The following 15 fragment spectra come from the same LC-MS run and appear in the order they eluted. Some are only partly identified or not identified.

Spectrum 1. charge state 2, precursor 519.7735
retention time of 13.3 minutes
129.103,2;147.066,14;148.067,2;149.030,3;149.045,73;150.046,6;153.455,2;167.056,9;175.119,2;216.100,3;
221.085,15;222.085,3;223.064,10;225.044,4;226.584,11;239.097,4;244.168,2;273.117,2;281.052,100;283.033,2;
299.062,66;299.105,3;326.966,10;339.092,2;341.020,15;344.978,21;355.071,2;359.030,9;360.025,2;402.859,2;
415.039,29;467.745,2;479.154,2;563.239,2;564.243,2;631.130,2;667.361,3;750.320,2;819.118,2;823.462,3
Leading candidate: SQGVQIHNR (0.85)
Modified residues: none
Mass error: -4.0 ppm
Bond coverage: 4 of 8
Interpreted peaks: 823.462 (y7); 216.100 (b2); 667.361 (y5); 273.117 (b3); 175.119 (y1); 467.745 (y8-NH3(2+))

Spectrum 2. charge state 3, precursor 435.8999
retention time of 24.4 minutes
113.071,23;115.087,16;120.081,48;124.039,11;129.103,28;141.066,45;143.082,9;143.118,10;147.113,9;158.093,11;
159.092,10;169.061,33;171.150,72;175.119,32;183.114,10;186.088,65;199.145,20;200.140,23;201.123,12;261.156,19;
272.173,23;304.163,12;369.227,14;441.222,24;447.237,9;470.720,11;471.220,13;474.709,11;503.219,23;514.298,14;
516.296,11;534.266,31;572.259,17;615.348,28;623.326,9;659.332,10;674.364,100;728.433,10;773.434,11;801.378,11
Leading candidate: AKDISSGLSWNK (0.90)
Modified residues: none
Mass error: +4.1 ppm
Bond coverage: 6 of 11
Interpreted peaks: 534.266 (y4); 129.103 (y1-H2O); 200.140 (b2); 261.156 (y2); 183.114 (b2-NH3); 159.092 (imm. W); 659.332 (b7); 447.237 (y3); 147.113 (y1)

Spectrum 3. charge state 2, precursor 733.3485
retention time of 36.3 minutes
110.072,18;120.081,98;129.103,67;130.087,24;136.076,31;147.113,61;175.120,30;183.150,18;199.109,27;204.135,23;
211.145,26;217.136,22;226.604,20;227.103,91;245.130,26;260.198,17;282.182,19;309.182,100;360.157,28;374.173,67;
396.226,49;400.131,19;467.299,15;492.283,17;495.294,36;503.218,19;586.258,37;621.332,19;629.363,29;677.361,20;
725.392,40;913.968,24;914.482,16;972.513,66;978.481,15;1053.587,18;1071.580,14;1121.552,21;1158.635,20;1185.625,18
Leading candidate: EGSASNDAIETMIK (0.90)
Modified residues: none
Mass error: +4.0 ppm
Bond coverage: 5 of 13
Interpreted peaks: 129.103 (y1-H2O); 147.113 (y1); 130.087 (y1-NH3); 1121.552 (y10); 621.332 (y5); 492.283 (y4); 260.198 (y2)

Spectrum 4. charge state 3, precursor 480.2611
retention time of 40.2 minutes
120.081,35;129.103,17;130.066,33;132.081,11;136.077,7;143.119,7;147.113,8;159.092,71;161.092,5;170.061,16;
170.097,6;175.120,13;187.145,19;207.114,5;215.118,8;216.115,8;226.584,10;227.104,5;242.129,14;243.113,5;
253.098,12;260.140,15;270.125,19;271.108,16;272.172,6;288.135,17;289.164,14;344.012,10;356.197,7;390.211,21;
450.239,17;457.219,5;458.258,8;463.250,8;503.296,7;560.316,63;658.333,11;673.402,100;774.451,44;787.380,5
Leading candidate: EKLAIPEAEWPR (0.90)
Modified residues: none
Mass error: -0.1 ppm
Bond coverage: 5 of 11
Interpreted peaks: 159.092 (imm. W); 175.120 (y1); 658.333 (y5); 458.258 (y3); 272.172 (y2); 787.380 (y6)
Likely co-fragmented peptide: WTLGLTGGR (2+), giving 288.135 (b2); 289.164 (y3); 390.211 (y4); 503.296 (y5); 560.316 (y6); 673.402 (y7); 774.451 (y8)

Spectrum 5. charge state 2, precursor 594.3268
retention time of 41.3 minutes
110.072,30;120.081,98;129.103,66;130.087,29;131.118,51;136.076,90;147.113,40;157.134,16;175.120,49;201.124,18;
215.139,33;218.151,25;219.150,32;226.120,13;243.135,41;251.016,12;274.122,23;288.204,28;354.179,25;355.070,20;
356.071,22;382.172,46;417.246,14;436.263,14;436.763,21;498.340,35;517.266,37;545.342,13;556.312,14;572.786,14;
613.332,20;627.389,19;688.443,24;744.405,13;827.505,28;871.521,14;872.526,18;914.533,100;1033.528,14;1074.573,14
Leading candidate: LC(+57.02)SSLEPILR (0.99)
Modified residues: carbamidomethylation on C2
Mass error: +0.9 ppm
Bond coverage: 7 of 9
Interpreted peaks: 914.533 (y8); 175.120 (y1); 498.340 (y4); 288.204 (y2); 827.505 (y7); 274.122 (b2); 627.389 (y5); 1074.573 (y9)

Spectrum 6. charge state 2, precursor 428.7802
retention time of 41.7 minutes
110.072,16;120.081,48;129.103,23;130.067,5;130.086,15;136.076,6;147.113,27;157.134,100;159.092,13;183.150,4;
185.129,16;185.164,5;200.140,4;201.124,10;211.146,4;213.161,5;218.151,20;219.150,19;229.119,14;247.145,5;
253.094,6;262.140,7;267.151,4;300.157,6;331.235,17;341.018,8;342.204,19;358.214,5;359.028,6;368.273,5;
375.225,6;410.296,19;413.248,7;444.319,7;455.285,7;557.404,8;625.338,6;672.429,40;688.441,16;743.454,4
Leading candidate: AIDLILAK (0.99)
Modified residues: none
Mass error: +3.4 ppm
Bond coverage: 6 of 7
Interpreted peaks: 157.134 (a2); 672.429 (y6); 147.113 (y1); 129.103 (y1-H2O); 218.151 (y2); 342.204 (int. IDL); 331.235 (y3); 185.129 (b2); 130.086 (y1-NH3); 229.119 (int. ID); 201.124 (y2-NH3); 557.404 (y5); 444.319 (y4); 455.285 (int. IDLI); 300.157 (b3); 200.140 (y2-H2O)

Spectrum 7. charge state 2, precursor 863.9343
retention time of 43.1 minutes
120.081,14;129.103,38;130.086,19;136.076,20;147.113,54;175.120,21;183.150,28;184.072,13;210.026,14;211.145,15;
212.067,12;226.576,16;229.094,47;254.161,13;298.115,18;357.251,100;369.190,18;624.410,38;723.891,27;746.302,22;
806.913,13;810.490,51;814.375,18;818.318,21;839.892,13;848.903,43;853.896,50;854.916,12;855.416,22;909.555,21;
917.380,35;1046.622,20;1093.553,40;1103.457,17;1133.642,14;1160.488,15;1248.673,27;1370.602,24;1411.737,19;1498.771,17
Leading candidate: NNSYDSHVWGPLPLK (0.99)
Modified residues: none
Mass error: +3.8 ppm
Bond coverage: 12 of 14
Interpreted peaks: 357.251 (y3); 147.113 (y1); 810.490 (y7); 229.094 (b2); 624.410 (y6); 129.103 (y1-H2O); 917.380 (b8); 183.150 (int. PL-CO); 1248.673 (y11); 1370.602 (b12); 855.416 (p-NH3(2+)); 818.318 (b7); 909.555 (y8); 1046.622 (y9); 136.076 (imm. Y); 130.086 (y1-NH3); 1411.737 (y12); 298.115 (b3-H2O); 1498.771 (y13); 1103.457 (b9); 211.145 (int. PL); 1160.488 (b10); 1133.642 (y10); 806.913 (y14(2+)); 212.067 (b2-NH3); 854.916 (p-H2O(2+))

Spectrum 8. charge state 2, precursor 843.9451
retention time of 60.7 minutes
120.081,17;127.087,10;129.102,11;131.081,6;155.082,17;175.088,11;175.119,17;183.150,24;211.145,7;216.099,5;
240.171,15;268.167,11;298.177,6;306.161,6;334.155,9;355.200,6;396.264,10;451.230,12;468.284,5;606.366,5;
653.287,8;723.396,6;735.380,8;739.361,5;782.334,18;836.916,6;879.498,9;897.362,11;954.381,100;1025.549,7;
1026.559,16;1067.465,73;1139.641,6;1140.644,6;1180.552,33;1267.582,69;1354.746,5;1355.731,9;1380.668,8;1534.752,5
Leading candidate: FWSQIFGVAFSNKR (0.60)
Interpreted peaks: 120.081 (imm. F); 175.119 (y1); 334.155 (b2); 1025.549 (y9); 306.161 (a2)

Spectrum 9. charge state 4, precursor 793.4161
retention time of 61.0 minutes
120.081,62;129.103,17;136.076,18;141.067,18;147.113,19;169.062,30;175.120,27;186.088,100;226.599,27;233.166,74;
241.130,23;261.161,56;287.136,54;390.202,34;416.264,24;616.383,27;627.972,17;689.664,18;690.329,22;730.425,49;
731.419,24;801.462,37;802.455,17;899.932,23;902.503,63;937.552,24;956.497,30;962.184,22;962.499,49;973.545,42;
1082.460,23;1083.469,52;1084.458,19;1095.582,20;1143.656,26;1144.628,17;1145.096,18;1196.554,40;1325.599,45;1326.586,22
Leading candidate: ANTPGIDDVVVAVHC(+57.02)HNDLGLATANSIAGIR (0.90)
Modified residues: carbamidomethylation on C15
Mass error: +13.1 ppm
Bond coverage: 10 of 30
Interpreted peaks: 186.088 (b2); 902.503 (y9); 287.136 (b3); 730.425 (y7); 973.545 (y10); 801.462 (y8); 169.062 (b2-NH3); 616.383 (y6); 175.120 (y1); 1143.656 (y12); 416.264 (y4)

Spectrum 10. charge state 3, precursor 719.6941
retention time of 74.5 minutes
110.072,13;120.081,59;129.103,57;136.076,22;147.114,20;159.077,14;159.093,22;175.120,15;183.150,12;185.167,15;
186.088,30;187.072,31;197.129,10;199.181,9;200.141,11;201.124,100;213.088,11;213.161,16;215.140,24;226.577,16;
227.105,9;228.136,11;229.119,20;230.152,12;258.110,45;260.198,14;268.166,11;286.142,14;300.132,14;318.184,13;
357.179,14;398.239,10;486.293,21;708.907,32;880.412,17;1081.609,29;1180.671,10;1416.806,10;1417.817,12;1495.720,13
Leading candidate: DLGFTKPFEELC(+57.02)SFPELK (0.90)
Modified residues: carbamidomethylation on C12
Mass error: +4.9 ppm
Bond coverage: 6 of 17
Interpreted peaks: 201.124 (a2); 120.081 (imm. F); 129.103 (y1-H2O); 486.293 (y4); 229.119 (b2); 147.114 (y1); 286.142 (b3); 260.198 (y2); 318.184 (int. LGF); 1495.720 (y12)

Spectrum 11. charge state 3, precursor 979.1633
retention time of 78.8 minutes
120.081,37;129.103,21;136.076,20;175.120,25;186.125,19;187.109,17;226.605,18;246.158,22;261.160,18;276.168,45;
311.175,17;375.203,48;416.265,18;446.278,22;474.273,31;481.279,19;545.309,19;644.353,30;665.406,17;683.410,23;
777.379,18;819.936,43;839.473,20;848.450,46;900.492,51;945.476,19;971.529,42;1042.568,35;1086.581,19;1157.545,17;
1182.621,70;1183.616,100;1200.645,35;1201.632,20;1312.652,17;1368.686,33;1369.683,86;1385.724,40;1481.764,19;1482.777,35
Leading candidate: KSDLGEFPAPDPSVLVQNFNISDFNGK (0.60)
Interpreted peaks: 120.081 (imm. F); 129.103 (y1-H2O); 186.125 (y2-H2O); 945.476 (b9); 777.379 (b7); 1157.545 (b11); 187.109 (y2-NH3)

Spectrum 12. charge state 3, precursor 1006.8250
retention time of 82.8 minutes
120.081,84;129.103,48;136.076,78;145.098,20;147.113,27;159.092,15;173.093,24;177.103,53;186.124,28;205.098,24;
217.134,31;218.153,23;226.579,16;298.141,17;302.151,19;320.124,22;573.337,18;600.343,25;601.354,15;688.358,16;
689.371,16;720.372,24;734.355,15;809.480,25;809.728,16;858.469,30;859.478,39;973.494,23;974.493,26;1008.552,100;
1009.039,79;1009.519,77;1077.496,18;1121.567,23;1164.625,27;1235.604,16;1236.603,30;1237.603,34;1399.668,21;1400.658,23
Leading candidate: GFDPFGLGKPAEYLQYDFDGLDQNLAK (0.90)
Modified residues: none
Mass error: +2.8 ppm
Bond coverage: 10 of 26
Interpreted peaks: 120.081 (imm. F); 136.076 (imm. Y); 177.103 (a2); 129.103 (y1-H2O); 858.469 (y8); 147.113 (y1); 974.493 (y9 M+1); 205.098 (b2); 973.494 (y9); 218.153 (y2); 320.124 (b3); 302.151 (int. PFG); 573.337 (y5); 298.141 (int. PAE); 688.358 (y6); 1235.604 (y11); 734.355 (b7)

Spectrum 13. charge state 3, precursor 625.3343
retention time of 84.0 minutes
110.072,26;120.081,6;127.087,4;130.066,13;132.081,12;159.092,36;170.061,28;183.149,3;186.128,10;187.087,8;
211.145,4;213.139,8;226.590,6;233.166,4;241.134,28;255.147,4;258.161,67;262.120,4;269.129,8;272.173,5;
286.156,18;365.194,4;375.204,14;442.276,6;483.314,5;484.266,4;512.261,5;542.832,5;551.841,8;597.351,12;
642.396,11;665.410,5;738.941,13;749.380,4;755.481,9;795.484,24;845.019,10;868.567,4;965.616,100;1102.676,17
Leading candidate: VLDELEEALLVSDFGPK (0.60)
Interpreted peaks: 120.081 (imm. F); 749.380 (y7)

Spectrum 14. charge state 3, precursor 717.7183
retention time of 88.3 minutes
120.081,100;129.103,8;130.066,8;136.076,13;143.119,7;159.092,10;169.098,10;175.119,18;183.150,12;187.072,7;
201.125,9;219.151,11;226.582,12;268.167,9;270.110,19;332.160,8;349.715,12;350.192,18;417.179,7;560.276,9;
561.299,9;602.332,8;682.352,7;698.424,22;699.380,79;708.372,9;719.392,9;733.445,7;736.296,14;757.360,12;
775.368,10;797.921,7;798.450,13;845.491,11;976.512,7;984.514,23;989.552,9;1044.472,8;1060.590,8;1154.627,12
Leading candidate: LSDFPRPFWLALFVEGTR (0.90)
Modified residues: none
Mass error: +0.8 ppm
Bond coverage: 5 of 17
Interpreted peaks: 120.081 (imm. F); 175.119 (y1); 159.092 (imm. W); 708.372 (y6); 201.125 (b2); 561.299 (y5); 560.276 (b5)

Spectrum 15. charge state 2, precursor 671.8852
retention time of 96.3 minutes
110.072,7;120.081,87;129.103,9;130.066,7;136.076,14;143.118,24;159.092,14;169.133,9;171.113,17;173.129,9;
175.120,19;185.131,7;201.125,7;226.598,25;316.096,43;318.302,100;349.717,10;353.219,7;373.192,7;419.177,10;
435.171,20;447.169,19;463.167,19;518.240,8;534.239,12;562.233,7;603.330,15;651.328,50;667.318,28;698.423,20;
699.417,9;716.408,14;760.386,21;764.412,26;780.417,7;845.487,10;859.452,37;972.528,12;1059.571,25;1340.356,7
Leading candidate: GLLSLVEDILDR (0.99)
Modified residues: none
Mass error: +4.1 ppm
Bond coverage: 5 of 11
Interpreted peaks: 859.452 (y7); 1059.571 (y9); 143.118 (a2); 760.386 (y6); 175.120 (y1); 171.113 (b2); 353.219 (b4-H2O)

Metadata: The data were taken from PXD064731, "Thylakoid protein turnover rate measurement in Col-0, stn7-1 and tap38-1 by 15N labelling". The sample was obtained from Arabidopsis thaliana. The sample: strain: Col-0; genotype: wild type; treatment: 15N metabolic labelling. Digestion protease: trypsin. Mass spectrometer Orbitrap Exploris 240, fragmentation HCD.